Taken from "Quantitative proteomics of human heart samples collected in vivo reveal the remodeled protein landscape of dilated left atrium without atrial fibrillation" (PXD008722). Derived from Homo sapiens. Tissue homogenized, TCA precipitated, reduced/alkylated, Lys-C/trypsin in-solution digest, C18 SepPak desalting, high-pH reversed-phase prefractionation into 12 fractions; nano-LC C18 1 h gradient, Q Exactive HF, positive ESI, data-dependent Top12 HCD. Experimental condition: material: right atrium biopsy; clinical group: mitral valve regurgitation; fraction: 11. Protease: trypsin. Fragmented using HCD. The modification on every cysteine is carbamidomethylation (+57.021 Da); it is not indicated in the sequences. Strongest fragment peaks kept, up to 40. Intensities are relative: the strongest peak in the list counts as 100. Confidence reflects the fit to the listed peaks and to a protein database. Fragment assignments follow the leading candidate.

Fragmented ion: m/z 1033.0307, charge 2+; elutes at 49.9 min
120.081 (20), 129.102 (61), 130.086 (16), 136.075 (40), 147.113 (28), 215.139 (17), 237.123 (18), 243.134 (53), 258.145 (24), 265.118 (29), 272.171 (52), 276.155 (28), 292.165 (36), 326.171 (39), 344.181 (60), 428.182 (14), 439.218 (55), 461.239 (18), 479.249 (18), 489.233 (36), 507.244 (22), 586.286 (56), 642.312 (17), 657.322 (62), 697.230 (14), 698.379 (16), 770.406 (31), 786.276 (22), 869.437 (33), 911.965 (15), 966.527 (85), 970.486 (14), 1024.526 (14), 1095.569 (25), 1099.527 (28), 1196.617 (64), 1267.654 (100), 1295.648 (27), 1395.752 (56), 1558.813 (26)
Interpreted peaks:
147.11,y1
276.16,y2
439.22,y3
586.29,y4
657.32,y5
770.41,y6
966.53,y8
1095.57,y9
1196.62,y10
1267.65,y11
1395.75,y12
698.38,y12^2
1558.81,y13
911.97,y15^2
243.13,b2
344.18,b3
507.24,b4
869.44,b7
970.49,b8
1099.53,b9
1295.65,b11
129.10,y1-H2O
130.09,y1-NH3
258.15,y2-H2O
326.17,b3-H2O
489.23,b4-H2O
215.14,a2
479.25,a4
237.12,int. TY-CO
265.12,int. TY
292.17,int. YK
428.18,int. TYY
120.08,F immonium
136.08,Y immonium
Candidate sequences:
* LETYYKATEPVIAFYEK (99%)
Molecular formula: C99H145N19O29
Theoretical neutral mass: 2064.0456 Da
Cleavages seen: 14 of 16
Protein's organism: Homo sapiens
Measured neutral mass: 2064.047 Da
Order not fixed by the main ion series: L1-E2, P10-V11